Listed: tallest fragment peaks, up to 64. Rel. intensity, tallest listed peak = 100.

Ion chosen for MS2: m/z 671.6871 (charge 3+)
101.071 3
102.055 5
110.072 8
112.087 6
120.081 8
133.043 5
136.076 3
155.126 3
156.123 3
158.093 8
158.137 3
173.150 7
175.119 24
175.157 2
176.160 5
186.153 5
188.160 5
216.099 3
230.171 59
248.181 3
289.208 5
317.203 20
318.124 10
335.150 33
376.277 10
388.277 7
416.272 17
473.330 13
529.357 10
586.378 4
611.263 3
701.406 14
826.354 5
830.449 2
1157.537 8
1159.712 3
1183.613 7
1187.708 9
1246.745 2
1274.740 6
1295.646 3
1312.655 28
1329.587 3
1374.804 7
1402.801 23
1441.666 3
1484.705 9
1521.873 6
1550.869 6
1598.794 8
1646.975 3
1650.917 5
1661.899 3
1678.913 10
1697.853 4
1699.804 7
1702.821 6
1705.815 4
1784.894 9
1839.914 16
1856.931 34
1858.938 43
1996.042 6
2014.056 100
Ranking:
1. (+229.16)-SVLGDEK(+229.16)SQFEC(+57.02)R (prob. 0.99)
Monoisotopic mass: 2012.0403 Da
Observed mass: 2012.039 Da
Peak identities: 101.071 = immonium Q; 102.055 = immonium E; 112.087 = immonium R-NH3; 120.081 = immonium F; 133.043 = immonium C(cam); 158.093 = y1-NH3+; 175.119 = y1+; 230.171 = cleaved tag; 289.208 = a1+; 317.203 = b1+; 318.124 = y2-NH3+; 335.150 = y2+; 388.277 = a2+; 416.272 = b2+; 529.357 = b3+; 586.378 = b4+; 611.263 = y4+; 701.406 = b5+; 826.354 = y6+; 830.449 = b6+; 1159.712 = a7+; 1183.613 = y7+; 1187.708 = b7+; 1246.745 = a8+; 1274.740 = b8+; 1312.655 = y8+; 1374.804 = a9+; 1402.801 = b9+; 1484.705 = y10+; 1650.917 = a11+; 1661.899 = b11-NH3+; 1678.913 = b11+

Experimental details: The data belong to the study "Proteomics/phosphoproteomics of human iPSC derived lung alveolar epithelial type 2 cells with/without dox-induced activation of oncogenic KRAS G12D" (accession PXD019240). Source species: Homo sapiens. Recorded for this sample: strain: iPSC line with NKX2-1 GFP and SFTPC tdTomato reporters; material: iPSC-derived alveolar epithelial type 2 cells; genotype: doxycycline-inducible KRAS G12D in AAVS1; extract: whole proteome; tmt mix: doxycycline vs vehicle. For digestion, trypsin was used. The instrument in this experiment was Q Exactive HF-X. The software merged each recognised isotope cluster into one peak at charge 1.